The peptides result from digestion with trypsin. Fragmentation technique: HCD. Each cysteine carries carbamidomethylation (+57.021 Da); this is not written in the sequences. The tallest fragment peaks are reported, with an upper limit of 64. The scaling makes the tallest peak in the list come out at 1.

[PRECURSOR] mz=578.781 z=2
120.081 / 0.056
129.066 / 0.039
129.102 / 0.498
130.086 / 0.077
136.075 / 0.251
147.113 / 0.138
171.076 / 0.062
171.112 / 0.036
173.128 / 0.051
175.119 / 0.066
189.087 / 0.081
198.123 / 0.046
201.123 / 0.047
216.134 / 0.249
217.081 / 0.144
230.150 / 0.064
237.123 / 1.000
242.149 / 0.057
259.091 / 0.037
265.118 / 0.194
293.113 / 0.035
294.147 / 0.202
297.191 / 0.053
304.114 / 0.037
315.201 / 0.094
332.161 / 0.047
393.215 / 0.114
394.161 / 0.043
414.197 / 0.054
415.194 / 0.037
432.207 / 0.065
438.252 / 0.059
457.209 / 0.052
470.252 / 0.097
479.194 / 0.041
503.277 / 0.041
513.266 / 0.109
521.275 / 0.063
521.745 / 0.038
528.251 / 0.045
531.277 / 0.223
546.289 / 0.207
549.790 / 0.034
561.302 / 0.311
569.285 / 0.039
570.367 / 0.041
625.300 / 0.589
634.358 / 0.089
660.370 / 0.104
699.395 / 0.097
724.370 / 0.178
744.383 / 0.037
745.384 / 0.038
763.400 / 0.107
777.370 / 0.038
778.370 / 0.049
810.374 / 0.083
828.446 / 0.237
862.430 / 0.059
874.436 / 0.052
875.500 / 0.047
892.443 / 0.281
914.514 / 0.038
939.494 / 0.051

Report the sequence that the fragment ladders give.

The precursor appears at m/z 578.781 with charge 2+; its neutral mass is 1155.547 Da.

Series: y; read from: C-terminus; start: water plus a proton (19.018):
y1 147.113: +128.095 = K
y2 294.147: +147.034 = M(+15.99)
y3 393.215: +99.068 = V
y4 521.275: +128.060 = Q
y5 634.358: +113.083 = L/I
y6 763.400: +129.042 = E
y7 892.443: +129.043 = E
From the last y ion up to MH+: 264.11 = possibly T + Y (order not shown)

From a start of one proton (1.007), the b ions read from the N-terminal end:
b2 265.118: +264.111 = possibly T + Y (order not shown)
b3 394.161: +129.043 = E

These singly charged ions give only part of the sequence: {264.111}EELQVM[Oxidation]K. Mass does not tell L from I, so L stands for either.

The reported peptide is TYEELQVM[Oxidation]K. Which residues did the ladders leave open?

- TY: calculated 264.111, observed 264.111
The whole peptide comes to 1155.548 Da, against 1155.547 measured.

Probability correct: 0.99
Identified fragments: {"a2": 237.123, "y1-H2O": 129.102, "y7": 892.443, "immonium Y": 136.075, "y7-CH4SO": 828.446, "y2": 294.147, "b2": 265.118, "y1": 147.113, "y3": 393.215, "y6": 763.400, "y5": 634.358, "y1-NH3": 130.086, "y2-CH4SO": 230.150, "y4": 521.275, "y7-H2O": 874.436, "b3": 394.161, "y6-H2O": 745.384}